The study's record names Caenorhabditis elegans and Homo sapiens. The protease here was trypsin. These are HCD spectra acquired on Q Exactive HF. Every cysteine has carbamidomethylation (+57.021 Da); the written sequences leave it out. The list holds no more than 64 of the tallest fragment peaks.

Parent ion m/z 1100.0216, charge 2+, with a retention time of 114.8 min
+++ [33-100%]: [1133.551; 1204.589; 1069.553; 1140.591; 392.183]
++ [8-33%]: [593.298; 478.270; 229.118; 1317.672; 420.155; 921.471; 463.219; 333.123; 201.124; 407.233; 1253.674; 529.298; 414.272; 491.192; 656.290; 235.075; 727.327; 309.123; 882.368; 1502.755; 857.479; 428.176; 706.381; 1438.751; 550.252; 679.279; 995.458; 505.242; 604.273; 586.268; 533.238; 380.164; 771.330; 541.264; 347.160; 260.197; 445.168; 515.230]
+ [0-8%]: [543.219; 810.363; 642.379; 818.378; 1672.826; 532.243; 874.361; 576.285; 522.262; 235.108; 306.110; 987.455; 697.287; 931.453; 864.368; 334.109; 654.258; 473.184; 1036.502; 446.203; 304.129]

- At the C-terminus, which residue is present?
  Lysine [K].

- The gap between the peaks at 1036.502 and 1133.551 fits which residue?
  A difference of 97.049 is observed; it matches proline (P), residue mass 97.053.

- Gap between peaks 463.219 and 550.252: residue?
  It works out to 87.033, which fits serine (S) (residue mass 87.032).

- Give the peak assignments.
  y2 at 260.197, y3 at 407.233, y4 at 478.270, y5 at 593.298, y6 at 706.381, y8 at 921.471, y9 at 1036.502, y10 at 1133.551, y11 at 1204.589, y12 at 1317.672, y14 at 1502.755, b2 at 229.118, b3 at 392.183, b4 at 463.219, b5 at 550.252, b6 at 697.287, b8 at 882.368, b9 at 995.458, y4-CH4SO at 414.272, y5-CH4SO at 529.298, y6-CH4SO at 642.379, y8-CH4SO at 857.479, y10-CH4SO at 1069.553, y11-CH4SO at 1140.591, y12-CH4SO at 1253.674, y14-CH4SO at 1438.751, y16-CH4SO at 1672.826, b5-H2O at 532.243, b6-H2O at 679.279, b9-CH4SO at 931.453, a2 at 201.124, internal SM(+15.99) at 235.075, internal YA at 235.108, internal ASM(+15.99) at 306.110, internal M(+15.99)GQ at 333.123, internal DAM(+15.99) at 334.109, internal SM(+15.99)GQ at 420.155, internal PDSQ at 428.176, internal PDSQI at 541.264, internal PDSQID at 656.290

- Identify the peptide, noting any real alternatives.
  DLYASM(+15.99)GQIAPDSQIDAM(+15.99)IK - high, 99%

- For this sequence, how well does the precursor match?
  The deviation from the calculated m/z of 1100.0190 is +2.3 ppm.

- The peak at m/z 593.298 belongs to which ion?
  The ion observed at m/z 593.298 is y5. It represents the last 5 residues (DAMIK), charge 1+.